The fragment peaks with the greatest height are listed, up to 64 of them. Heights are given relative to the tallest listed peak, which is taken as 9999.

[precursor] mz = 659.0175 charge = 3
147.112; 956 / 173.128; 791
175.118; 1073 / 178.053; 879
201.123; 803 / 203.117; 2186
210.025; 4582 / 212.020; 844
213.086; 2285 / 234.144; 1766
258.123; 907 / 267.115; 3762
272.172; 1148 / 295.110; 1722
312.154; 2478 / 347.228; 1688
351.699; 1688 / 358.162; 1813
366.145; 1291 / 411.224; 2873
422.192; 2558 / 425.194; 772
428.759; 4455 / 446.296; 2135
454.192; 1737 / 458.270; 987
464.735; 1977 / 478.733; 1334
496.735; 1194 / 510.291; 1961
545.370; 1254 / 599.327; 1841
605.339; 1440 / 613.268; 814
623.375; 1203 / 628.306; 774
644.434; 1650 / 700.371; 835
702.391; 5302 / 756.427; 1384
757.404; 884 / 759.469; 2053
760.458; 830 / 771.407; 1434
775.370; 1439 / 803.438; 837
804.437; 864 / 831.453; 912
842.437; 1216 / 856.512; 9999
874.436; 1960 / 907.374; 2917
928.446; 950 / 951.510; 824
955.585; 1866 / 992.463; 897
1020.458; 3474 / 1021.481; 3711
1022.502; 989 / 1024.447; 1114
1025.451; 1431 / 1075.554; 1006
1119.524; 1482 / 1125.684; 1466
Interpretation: M[Oxidation]FAFEHAGIVPDVVVLSK
Certainty: 99%
PTMs: oxidation on M1; Share of listed intensity explained: 46%; Bond coverage: 12 of 17; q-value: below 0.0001; Organism: Pseudomonas aeruginosa; Neutral mass: 1974.031 Da; Stretches of unproven order: M1-F2, F4-A7, P11-D12
Peak annotations:
147.112; 956 "y1" / 173.128; 791 "none"
175.118; 1073 "none" / 178.053; 879 "none"
201.123; 803 "none" / 203.117; 2186 "none"
210.025; 4582 "none" / 212.020; 844 "none"
213.086; 2285 "none" / 234.144; 1766 "y2"
258.123; 907 "none" / 267.115; 3762 "a2"
272.172; 1148 "none" / 295.110; 1722 "b2"
312.154; 2478 "int(VPD)" / 347.228; 1688 "y3"
351.699; 1688 "none" / 358.162; 1813 "none"
366.145; 1291 "b3" / 411.224; 2873 "int(VPDV)"
422.192; 2558 "none" / 425.194; 772 "none"
428.759; 4455 "y8 2+" / 446.296; 2135 "y4"
454.192; 1737 "b8 2+" / 458.270; 987 "none"
464.735; 1977 "none" / 478.733; 1334 "none"
496.735; 1194 "none" / 510.291; 1961 "int(PDVVV)"
545.370; 1254 "y5" / 599.327; 1841 "none"
605.339; 1440 "none" / 613.268; 814 "none"
623.375; 1203 "int(PDVVVL)" / 628.306; 774 "none"
644.434; 1650 "y6" / 700.371; 835 "none"
702.391; 5302 "none" / 756.427; 1384 "none"
757.404; 884 "none" / 759.469; 2053 "none"
760.458; 830 "none" / 771.407; 1434 "none"
775.370; 1439 "none" / 803.438; 837 "none"
804.437; 864 "none" / 831.453; 912 "none"
842.437; 1216 "none" / 856.512; 9999 "y8"
874.436; 1960 "none" / 907.374; 2917 "b8"
928.446; 950 "none" / 951.510; 824 "none"
955.585; 1866 "y9" / 992.463; 897 "a9"
1020.458; 3474 "b9" / 1021.481; 3711 "none"
1022.502; 989 "none" / 1024.447; 1114 "none"
1025.451; 1431 "none" / 1075.554; 1006 "none"
1119.524; 1482 "b10" / 1125.684; 1466 "y11"

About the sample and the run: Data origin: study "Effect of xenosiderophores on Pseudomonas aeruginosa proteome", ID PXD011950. Material from Pseudomonas aeruginosa PAO1 was analysed. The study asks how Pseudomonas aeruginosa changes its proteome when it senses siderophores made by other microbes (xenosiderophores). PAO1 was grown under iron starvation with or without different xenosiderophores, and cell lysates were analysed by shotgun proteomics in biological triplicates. The sample: strain: PAO1; material: cell lysate; medium: iron-starvation medium. For digestion, trypsin was used. Acquisition instrument: Q Exactive.